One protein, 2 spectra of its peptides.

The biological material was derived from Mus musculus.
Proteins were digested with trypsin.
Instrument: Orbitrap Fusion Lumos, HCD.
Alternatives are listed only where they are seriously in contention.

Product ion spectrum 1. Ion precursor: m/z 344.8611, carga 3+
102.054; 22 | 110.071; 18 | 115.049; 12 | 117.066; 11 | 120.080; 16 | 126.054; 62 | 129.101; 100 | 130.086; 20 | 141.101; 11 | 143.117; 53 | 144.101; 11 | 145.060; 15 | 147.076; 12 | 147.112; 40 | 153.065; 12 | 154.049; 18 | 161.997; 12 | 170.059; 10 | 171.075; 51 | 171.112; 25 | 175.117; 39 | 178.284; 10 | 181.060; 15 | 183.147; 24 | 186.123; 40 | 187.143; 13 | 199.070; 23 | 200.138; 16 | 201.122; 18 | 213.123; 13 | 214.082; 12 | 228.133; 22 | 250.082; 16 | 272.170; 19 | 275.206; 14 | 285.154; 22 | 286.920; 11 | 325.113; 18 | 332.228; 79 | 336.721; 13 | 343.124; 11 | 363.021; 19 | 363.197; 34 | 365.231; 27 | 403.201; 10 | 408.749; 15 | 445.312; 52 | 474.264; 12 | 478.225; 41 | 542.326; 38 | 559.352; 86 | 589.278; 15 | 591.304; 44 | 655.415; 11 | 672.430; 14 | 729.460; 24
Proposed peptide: ESSGLNLGKK [very strong]
Assigned peaks:
ion	m/z
a1	102.054
y1-H2O	129.101
y1-NH3	130.086
y1	147.112
b2-H2O	199.070
y2	275.206
internal GLN	285.154
y3	332.228
y6++	336.721
b4-H2O	343.124
y7++	365.231
y8++	408.749
y4	445.312
y5-NH3	542.326
y5	559.352
y6-NH3	655.415
y6	672.430
y7	729.460

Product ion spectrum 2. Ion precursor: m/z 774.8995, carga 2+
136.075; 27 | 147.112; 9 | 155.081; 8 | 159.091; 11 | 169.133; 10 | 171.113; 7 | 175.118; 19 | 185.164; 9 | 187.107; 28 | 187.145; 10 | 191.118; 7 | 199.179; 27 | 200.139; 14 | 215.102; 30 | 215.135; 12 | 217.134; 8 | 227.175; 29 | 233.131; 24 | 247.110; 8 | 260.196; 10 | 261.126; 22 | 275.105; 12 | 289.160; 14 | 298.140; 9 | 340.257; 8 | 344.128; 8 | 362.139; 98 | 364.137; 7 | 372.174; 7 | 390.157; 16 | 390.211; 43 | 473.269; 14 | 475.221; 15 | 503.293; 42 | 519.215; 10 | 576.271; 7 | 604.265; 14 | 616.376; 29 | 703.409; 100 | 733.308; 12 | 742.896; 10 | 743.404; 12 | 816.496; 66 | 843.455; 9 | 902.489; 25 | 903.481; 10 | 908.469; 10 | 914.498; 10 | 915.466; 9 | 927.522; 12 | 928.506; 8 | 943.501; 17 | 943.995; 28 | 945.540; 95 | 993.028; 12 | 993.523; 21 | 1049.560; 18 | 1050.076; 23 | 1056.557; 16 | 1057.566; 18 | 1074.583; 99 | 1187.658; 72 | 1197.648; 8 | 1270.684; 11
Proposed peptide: DVM[Oxidation]LEELSLLTNR [very strong]
Assigned peaks:
ion	m/z
y1	175.118
a2	187.107
internal LL-CO	199.179
b2	215.102
internal LL	227.175
internal M[Oxidation]L-CO	233.131
internal VM[Oxidation]	247.110
internal M[Oxidation]L	261.126
y2	289.160
b3-CH4SO	298.140
b3-H2O	344.128
b3	362.139
internal LEE	372.174
y3	390.211
y8++	473.269
b4	475.221
y4	503.293
internal M[Oxidation]LEE	519.215
a5	576.271
b5	604.265
y5	616.376
y6	703.409
b6	733.308
p-CH4SO++	742.896
p-CH4SO++ 13C	743.404
y7	816.496
y8-H2O	927.522
y8-NH3	928.506
y8	945.540
y9-H2O	1056.557
y9-NH3	1057.566
y9	1074.583
y10	1187.658

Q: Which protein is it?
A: Myozenin-1 (Myoz1, Q9JK37).

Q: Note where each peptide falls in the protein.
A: ESSGLNLGKK (28-37), DVMLEELSLLTNR (43-55).

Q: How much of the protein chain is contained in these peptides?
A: 23 of 296 residues; coverage 8%.